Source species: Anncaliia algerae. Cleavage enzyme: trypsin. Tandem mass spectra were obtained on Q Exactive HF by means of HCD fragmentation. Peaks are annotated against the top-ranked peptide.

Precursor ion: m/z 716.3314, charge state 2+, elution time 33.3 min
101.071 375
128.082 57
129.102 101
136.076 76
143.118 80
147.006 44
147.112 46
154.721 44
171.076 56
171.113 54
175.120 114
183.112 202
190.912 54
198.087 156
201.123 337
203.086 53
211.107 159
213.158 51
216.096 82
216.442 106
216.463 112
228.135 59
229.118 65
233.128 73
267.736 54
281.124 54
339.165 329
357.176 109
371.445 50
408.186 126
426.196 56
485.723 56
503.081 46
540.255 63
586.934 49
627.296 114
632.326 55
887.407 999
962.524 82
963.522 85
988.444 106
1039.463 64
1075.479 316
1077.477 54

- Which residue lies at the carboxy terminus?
  That is arginine (R).

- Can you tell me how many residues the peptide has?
  12 amino acid residues.

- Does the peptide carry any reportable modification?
  No modifications to list.

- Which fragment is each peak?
  101.071 imm Q | 136.076 imm Y | 175.120 y1 | 198.087 int. QS-H2O | 201.123 a2 | 211.107 b2-H2O | 216.096 int. QS | 228.135 int. VQ | 229.118 b2 | 339.165 b3-H2O | 357.176 b3 | 426.196 b4-H2O | 485.723 y8-H2O²⁺ | 540.255 y4 | 627.296 y5 | 887.407 y7 | 988.444 y8 | 1075.479 y9

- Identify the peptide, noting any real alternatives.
  EVQSTPYSSMFR
P(correct): 0.99

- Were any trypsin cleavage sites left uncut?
  The peptide contains none.

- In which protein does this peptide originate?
  Core Histone H2A/H2B/H3 domain-containing protein (H312_03115, A0A059EXP7), residues 37 to 48.

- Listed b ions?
  b2 and b3.